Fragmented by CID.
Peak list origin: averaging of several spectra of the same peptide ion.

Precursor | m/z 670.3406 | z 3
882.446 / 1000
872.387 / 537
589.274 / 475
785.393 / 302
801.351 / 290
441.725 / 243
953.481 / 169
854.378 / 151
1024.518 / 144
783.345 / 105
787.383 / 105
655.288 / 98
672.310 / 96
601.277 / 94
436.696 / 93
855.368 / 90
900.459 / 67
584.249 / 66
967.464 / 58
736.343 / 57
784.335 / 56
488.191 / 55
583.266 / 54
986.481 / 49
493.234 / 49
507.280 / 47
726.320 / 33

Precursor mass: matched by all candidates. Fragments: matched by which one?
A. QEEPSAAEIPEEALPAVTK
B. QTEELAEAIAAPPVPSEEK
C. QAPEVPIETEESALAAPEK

B (QTEELAEAIAAPPVPSEEK).

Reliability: secure
Fragment matches: y5 589.274, y7 785.393, y8 882.446, y8^2 441.725, y9 953.481, y10 1024.518, b4 488.191, b5 601.277, b6 672.310, b7 801.351, b8 872.387, b5-H2O 583.266, b5-NH3 584.249, b6-NH3 655.288, b7-H2O 783.345, b8-H2O 854.378, b8-NH3 855.368, b9-H2O 967.464